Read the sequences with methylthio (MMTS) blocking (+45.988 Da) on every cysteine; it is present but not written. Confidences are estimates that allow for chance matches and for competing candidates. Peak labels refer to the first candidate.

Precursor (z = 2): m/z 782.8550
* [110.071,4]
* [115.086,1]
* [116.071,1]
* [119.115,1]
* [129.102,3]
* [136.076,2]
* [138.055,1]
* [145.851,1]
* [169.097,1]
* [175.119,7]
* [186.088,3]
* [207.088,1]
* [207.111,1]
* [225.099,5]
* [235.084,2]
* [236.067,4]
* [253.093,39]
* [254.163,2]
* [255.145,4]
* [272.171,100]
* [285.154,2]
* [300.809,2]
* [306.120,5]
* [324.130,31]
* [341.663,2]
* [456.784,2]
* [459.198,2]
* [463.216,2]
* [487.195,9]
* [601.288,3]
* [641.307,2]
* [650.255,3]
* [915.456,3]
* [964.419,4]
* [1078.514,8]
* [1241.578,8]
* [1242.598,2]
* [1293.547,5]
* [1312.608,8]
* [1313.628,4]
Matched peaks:
- 110.071: immonium H
- 136.076: immonium Y
- 175.119: y1
- 225.099: a2
- 235.084: b2-H2O
- 253.093: b2
- 254.163: y2-H2O
- 255.145: y2-NH3
- 272.171: y2
- 306.120: b3-H2O
- 324.130: b3
- 459.198: a4
- 487.195: b4
- 601.288: y5
- 650.255: b5
- 915.456: y8
- 964.419: b8
- 1078.514: y9
- 1241.578: y10
- 1293.547: b11
- 1312.608: y11
Candidate peptides:
#1 DHAYYSNIVDDPR (0.99)
PTMs: none
Molecular formula: C68H97N19O24
Calculated monoisotopic mass: 1563.6954 Da
Explained intensity: 88%
Source protein: Phosphoglycerate mutase 1-like (LOC113467713, A0A3Q0IYV4)
Position in protein: 4-16
Precursor neutral mass: 1563.695 Da
Order not shown by the fragments: D1-H2, S6-I8, V9-D11

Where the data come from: The sample analysed here came from Diaphorina citri. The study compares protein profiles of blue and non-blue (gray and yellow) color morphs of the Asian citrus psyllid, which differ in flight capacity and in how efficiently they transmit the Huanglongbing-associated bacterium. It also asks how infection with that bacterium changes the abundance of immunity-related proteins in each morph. Proteins were digested with trypsin. Instrument used: Q Exactive.